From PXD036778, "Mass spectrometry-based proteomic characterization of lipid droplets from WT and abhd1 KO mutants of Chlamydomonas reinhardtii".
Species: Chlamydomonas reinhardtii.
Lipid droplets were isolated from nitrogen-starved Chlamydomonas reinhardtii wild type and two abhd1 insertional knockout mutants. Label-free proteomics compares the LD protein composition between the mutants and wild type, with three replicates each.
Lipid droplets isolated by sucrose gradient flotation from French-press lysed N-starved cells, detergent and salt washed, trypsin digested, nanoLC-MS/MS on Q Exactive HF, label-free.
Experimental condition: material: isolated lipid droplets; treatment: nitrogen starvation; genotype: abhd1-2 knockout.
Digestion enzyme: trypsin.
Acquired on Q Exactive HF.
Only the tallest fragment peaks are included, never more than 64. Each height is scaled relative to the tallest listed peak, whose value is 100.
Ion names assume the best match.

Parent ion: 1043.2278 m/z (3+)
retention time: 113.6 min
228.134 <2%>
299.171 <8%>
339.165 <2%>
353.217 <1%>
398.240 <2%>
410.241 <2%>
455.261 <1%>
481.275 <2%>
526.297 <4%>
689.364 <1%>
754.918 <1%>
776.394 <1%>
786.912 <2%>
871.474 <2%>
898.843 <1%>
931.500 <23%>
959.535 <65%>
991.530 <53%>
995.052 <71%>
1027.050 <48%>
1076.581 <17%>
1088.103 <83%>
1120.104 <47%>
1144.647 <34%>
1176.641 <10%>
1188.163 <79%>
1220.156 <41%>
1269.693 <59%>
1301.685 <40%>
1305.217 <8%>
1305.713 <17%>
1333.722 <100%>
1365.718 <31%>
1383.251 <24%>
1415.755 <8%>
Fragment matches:
ion	m/z
int(VGA)	228.134
b3	299.171
int(APLA)	353.217
b4	398.240
int(PLAQ)	410.241
b5	455.261
b6	526.297
b7	689.364
y15-CH4SO++	754.918
b8	776.394
y15++	786.912
b9-H2O	871.474
y9	931.500
y19-CH4SO++	959.535
y19++	991.530
y20-CH4SO++	995.052
y20++	1027.050
y21++	1076.581
y22-CH4SO++	1088.103
y22++	1120.104
y23-CH4SO++	1144.647
y23++	1176.641
y24-CH4SO++	1188.163
y24++	1220.156
y25-CH4SO++	1269.693
y25++	1301.685
y27-CH4SO++	1333.722
y27++	1365.718
Sequence: AVQVGAYSLSVAPLAQPAVAM[+15.9949]RPPPPPSPSR
Confidence: 90%
Formula: C140H227N39O40S | Mass error: -1.0 ppm | Share of listed intensity explained: 93% | Source protein: Uncharacterized protein (CHLRE_07g324750v5, A0A2K3DJB0) | Protein's organism: Chlamydomonas reinhardtii | Order not shown by the fragments: A1-Q3, P13-Q16, P17-R22, P23-R31